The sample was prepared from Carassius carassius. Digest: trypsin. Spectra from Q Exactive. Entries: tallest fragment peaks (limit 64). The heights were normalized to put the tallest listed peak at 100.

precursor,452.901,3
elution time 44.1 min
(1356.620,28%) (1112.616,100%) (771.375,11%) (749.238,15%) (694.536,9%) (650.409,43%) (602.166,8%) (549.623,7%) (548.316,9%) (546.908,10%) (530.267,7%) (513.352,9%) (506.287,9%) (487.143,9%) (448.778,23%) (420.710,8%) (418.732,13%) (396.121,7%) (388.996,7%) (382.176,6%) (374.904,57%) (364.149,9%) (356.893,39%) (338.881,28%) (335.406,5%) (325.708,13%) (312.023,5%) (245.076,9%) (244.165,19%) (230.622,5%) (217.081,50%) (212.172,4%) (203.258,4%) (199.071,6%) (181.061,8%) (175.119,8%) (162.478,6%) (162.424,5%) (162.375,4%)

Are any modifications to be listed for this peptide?
No, none.

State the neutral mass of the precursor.
1355.681 Da, i.e. (m/z − 1.00728) × 3.

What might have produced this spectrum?
DETDFVHRIPK
Probability: 99%

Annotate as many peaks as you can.
a2 = 217.081 | y2 = 244.165 | b2 = 245.076 | y5 2+ = 325.708 | int. TDF = 364.149 | y7 2+ = 448.778 | y8 2+ = 506.287 | y4 = 513.352 | y5 = 650.409 | y9 = 1112.616

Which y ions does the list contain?
y2, y4, y5, y7, y8 and y9.